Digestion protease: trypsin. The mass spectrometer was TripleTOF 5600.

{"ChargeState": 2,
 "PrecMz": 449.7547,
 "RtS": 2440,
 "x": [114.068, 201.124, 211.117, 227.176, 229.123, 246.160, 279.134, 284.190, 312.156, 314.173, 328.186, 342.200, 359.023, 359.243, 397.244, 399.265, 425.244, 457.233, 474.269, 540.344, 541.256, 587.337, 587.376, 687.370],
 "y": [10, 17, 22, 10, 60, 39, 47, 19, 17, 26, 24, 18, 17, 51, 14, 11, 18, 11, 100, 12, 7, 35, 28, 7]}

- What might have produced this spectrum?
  {"[Gln->pyro-Glu]-QSLLDLAR": 0.95}

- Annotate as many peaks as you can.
  246.160 [y_2], 359.243 [y_3], 474.269 [y_4], 312.156 [b_3], 425.244 [b_4], 229.123 [y_4-NH3^2], 397.244 [a_4], 201.124 [SL internal], 227.176 [LL internal]